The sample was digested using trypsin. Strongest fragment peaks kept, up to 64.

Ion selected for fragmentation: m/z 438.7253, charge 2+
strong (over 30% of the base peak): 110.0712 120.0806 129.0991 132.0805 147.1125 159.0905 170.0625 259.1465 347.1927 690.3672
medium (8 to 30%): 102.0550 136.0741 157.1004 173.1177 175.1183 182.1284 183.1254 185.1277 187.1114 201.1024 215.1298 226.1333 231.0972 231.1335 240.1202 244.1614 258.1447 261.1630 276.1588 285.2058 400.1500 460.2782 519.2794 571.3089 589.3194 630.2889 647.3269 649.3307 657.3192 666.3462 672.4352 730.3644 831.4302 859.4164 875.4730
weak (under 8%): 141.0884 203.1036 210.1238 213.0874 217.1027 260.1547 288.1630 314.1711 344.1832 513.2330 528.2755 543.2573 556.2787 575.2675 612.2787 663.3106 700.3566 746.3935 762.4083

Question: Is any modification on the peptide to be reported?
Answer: The answer is no.

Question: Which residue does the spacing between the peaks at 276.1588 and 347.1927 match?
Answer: Subtraction gives 71.0339, which matches the residue mass of alanine (A) (71.0371).

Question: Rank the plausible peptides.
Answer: WTEIAEK 0.99

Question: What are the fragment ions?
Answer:
y1: 147.11
y2: 276.16
y3: 347.19
y4: 460.28
y5: 589.32
y6: 690.37
y2-18: 258.14
y5-18: 571.31
int EIA: 314.17
int TEI: 344.18
immonium E: 102.06
immonium W: 159.09